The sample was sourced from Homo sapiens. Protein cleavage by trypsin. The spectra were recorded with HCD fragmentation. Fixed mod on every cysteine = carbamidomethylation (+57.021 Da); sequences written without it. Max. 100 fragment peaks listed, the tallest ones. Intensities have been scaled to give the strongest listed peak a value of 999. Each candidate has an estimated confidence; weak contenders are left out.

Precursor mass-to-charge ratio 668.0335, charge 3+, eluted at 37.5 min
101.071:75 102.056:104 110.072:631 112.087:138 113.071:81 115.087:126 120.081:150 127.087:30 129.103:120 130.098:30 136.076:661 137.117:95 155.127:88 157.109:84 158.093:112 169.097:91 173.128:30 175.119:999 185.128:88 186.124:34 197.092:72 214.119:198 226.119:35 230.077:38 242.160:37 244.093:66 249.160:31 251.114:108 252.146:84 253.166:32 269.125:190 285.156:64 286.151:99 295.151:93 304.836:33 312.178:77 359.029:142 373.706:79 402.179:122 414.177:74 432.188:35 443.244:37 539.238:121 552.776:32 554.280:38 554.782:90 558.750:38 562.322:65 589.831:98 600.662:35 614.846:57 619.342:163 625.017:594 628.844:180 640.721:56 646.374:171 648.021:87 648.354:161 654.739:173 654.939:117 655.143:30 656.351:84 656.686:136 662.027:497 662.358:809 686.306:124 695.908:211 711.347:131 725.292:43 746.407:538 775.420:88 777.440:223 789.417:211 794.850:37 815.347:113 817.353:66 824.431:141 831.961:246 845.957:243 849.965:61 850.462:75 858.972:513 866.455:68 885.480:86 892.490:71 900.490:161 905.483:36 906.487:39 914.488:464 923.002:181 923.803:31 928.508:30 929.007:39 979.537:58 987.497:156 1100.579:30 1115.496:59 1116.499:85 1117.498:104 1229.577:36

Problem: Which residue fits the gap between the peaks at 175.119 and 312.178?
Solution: The gap comes to 137.059. The residue that fits is histidine (H), residue mass 137.059.

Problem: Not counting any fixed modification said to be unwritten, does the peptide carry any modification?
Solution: Negative.

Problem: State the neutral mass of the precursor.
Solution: 2001.079 Da, which is the difference m/z − 1.00728 multiplied by 3.

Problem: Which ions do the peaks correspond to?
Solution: 175.12 y_1 +R, 312.18 y_2 +H, 562.32 y_4 +HI, 746.41 y_6 +PS, 373.71 y_6^2, 589.83 y_9^2 +YIR, 646.37 y_10^2 +L, 695.91 y_11^2 +V, 777.44 y_12^2 +Y, 858.97 y_13^2 +Y, 625.02 y_14^3 +R, 286.15 b_2 +ER, 711.35 b_5 +YYV, 824.43 b_6 +L, 987.50 b_7 +Y, 1100.58 b_8 +I, 628.84 b_9^2 +R, 789.42 b_12^2 +PSH, 845.96 b_13^2 +I, 914.49 b_14^2 +H, 157.11 y_1-H2O, 158.09 y_1-NH3, 295.15 y_2-NH3, 885.48 y_7-NH3, 443.24 y_7-NH3^2, 849.97 y_13-H2O^2, 850.46 y_13-NH3^2, 928.51 y_14-NH3^2, 269.13 b_2-NH3, 432.19 b_3-NH3, 905.48 b_14-H2O^2, 102.06 a_1, 662.03 precursor-H2O^3, 662.36 precursor-NH3^3, 110.07 imm(H), 112.09 imm(R-NH3), 136.08 imm(Y), 929.01 y_14-NH3^2 13C

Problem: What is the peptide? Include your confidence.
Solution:
#1 ERYYVLYIRPSHIHR: 99%